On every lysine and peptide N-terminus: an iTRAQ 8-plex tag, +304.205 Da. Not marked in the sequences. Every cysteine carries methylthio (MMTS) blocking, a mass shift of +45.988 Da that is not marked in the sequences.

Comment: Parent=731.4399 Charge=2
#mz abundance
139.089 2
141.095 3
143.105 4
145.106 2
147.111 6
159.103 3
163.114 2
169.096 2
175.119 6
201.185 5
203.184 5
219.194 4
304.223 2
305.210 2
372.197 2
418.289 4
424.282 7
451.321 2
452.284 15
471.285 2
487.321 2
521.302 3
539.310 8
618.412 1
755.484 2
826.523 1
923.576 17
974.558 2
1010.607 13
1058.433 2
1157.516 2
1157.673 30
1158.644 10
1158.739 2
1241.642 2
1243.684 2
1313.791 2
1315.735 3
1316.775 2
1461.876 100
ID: FSPAGPILSIR
Probability correct: 99%
Mods: only the fixed ones
Matched intensity: 61%
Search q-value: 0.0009
Stretches of unproven order: G5-I7, L8-I10
Matched peaks: 175.119 [y1], 755.484 [y7], 826.523 [y8], 923.576 [y9], 1010.607 [y10], 452.284 [b1], 539.310 [b2], 974.558 [b7], 521.302 [b2-H2O], 424.282 [a1], 1461.876 [precursor]

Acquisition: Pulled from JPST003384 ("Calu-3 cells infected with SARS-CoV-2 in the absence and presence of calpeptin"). Origin (species): Homo sapiens. The protease here was trypsin. Instrument = TripleTOF 5600.